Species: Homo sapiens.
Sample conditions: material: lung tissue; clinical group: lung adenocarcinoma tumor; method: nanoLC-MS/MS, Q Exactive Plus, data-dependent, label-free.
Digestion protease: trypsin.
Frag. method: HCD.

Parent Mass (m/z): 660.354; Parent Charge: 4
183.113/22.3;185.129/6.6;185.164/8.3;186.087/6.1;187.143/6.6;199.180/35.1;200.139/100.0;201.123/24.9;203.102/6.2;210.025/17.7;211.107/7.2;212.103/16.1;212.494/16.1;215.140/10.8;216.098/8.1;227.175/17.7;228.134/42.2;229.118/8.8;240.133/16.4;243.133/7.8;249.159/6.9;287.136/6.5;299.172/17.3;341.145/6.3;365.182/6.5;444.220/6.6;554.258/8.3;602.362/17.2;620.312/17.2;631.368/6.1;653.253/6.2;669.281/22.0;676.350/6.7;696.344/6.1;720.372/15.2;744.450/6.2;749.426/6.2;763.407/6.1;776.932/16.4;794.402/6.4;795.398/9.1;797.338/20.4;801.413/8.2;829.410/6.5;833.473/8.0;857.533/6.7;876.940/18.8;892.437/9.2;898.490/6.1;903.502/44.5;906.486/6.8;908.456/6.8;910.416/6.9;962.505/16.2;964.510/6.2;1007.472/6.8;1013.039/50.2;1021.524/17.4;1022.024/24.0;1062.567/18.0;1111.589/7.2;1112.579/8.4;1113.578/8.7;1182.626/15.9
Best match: NLANTVTEEILEKAFSQFGKLER with an M+1 precursor (prob. 0.90)
Intensity explained: 38% | Backbone bonds with an ion: 13 of 22 | Taxon: Homo sapiens | Stretches of unproven order: N1-L2, N4-T5, E12-K13, S16-Q17, G19-R23
Annotation: 200.139 [a2+], 211.107 [b2-NH3+], 228.134 [b2+], 287.136 [y2-NH3+], 299.172 [b3+], 602.362 [y5+], 720.372 [y12++], 749.426 [y6+], 776.932 [y13++], 833.473 [y14++], 962.505 [y16++], 964.510 [y8+], 1013.039 [y17++], 1062.567 [y18++], 1111.589 [y9+], 1182.626 [y10+]